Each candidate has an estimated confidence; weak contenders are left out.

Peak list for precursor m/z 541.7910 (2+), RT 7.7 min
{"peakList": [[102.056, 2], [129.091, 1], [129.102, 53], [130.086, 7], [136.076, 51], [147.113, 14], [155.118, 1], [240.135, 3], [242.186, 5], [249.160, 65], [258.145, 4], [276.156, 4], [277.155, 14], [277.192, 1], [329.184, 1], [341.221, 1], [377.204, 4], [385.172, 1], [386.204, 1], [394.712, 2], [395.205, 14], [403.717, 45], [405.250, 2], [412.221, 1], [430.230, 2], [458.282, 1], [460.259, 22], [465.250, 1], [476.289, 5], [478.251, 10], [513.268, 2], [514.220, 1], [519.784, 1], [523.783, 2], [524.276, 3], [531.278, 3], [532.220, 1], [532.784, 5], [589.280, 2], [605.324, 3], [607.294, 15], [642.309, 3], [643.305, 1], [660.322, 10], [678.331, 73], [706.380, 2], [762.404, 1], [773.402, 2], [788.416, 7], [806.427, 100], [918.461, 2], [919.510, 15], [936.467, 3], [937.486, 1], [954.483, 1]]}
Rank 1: YLKAETTEK [99%]
Mods: none
Precursor mass error: +1.8 ppm
Matched intensity: 92%
From protein: Methyl-coenzyme M reductase I, protein D (mcrD, Q6LWZ8)
Residues: 11-19
Neutral mass: 1081.567 Da
Order not fixed by the main ion series: none
Assignments:
* 147.113 = y1
* 276.156 = y2
* 377.204 = y3
* 478.251 = y4
* 607.294 = y5
* 678.331 = y6
* 806.427 = y7
* 403.717 = y7²⁺
* 919.510 = y8
* 460.259 = y8²⁺
* 277.155 = b2
* 405.250 = b3
* 476.289 = b4
* 605.324 = b5
* 706.380 = b6
* 936.467 = b8
* 129.102 = y1-H2O
* 130.086 = y1-NH3
* 258.145 = y2-H2O
* 589.280 = y5-H2O
* 660.322 = y6-H2O
* 788.416 = y7-H2O
* 394.712 = y7-H2O²⁺
* 918.461 = b8-H2O
* 249.160 = a2
* 532.784 = precursor-H2O²⁺
* 242.186 = int(LK)
* 329.184 = int(KAE)
* 430.230 = int(KAET)
* 102.056 = imm E
* 136.076 = imm Y

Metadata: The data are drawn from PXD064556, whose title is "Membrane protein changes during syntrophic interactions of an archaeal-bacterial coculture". The study's record names Nitratidesulfovibrio vulgaris str. Hildenborough and Methanococcus maripaludis S2. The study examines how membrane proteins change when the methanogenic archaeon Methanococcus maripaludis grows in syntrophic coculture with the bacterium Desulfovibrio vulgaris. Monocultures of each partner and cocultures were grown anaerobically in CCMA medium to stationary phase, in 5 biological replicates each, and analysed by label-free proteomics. Sample conditions: treatment: monoculture; material: whole cells; medium: CCMA medium, anaerobic, 37 °C; time: stationary phase. Digest: trypsin. Which instrument and fragmentation? Orbitrap Exploris 480 and HCD.